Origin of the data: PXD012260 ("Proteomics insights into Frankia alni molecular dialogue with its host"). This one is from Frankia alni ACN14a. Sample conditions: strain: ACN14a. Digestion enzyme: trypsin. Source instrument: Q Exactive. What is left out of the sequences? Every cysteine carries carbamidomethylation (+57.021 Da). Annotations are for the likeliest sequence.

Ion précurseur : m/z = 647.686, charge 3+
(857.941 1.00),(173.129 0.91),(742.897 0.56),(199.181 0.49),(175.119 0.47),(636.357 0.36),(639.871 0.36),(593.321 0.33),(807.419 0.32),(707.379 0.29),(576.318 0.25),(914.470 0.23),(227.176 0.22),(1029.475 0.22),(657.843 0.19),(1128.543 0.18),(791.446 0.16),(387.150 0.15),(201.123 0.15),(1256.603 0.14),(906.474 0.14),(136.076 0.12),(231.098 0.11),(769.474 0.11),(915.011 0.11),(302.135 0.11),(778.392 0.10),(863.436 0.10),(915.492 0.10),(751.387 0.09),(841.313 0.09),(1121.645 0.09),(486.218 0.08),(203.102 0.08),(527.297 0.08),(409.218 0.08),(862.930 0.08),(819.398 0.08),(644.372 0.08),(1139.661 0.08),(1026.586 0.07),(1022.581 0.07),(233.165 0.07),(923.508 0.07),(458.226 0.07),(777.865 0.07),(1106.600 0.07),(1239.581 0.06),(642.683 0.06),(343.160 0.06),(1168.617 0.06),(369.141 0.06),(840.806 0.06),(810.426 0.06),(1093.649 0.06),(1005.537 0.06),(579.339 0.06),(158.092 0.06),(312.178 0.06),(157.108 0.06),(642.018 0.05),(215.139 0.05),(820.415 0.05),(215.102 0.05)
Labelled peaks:
857.941 → y15++
742.897 → y13++
199.181 → a2
175.119 → y1
593.321 → y10++
807.419 → y14++
707.379 → y12++
227.176 → b2
657.843 → y11++
136.076 → Imm-Y
231.098 → internal TE
302.135 → internal TEA
203.102 → internal TE-CO
409.218 → y3
819.398 → y7
1168.617 → y10-NH3
158.092 → y1-NH3
157.108 → y1-H2O
215.139 → internal LT
Candidates, best first:
#1 LLTEAVEPIRPSPEAYR - confident
Modified residues: none | Formula: C87H141N23O27 | Explained intensity: 45% | Bond coverage: 9 of 16 | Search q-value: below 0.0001 | Measured neutral mass: 1940.036 Da | Residues whose order the peaks leave open: P8-R10, P11-E14, A15-Y16
Likely co-fragmented peptide: TVDGVDVQVDYDGPGLHR/3 at m/z 647.98, with b2 201.123, y2 312.178, y5 579.339, y6 636.357, y7 751.387, y9 1029.475, y10 1128.543, y11 1256.603